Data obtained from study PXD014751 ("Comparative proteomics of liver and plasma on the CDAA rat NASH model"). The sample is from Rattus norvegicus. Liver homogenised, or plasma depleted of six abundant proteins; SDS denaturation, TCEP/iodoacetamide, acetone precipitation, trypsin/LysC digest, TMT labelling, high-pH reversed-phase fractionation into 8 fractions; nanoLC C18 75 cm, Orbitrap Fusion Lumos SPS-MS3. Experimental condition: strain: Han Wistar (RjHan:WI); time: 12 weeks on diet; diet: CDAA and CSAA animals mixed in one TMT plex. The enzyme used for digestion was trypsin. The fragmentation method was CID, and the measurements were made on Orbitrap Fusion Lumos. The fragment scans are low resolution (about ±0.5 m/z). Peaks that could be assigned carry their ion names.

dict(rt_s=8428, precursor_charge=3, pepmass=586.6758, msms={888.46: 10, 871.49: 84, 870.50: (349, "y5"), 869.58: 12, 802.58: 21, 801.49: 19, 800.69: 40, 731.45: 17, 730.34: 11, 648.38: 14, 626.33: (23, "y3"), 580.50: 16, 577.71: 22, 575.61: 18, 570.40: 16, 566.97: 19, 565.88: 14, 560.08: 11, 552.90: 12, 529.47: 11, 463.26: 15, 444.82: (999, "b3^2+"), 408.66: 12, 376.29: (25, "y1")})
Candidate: [+229.1629]-K[+229.1629]WDPFYSK[+229.1629] 0.99
Mods: a TMT 6/10/11-plex tag on the N-terminus, a TMT 6/10/11-plex tag on K1 and a TMT 6/10/11-plex tag on K8; Elemental formula: C77[13C]12H131N14[15N]3O19; Precursor mass error: -3.7 ppm; Bonds covered: 3 of 7; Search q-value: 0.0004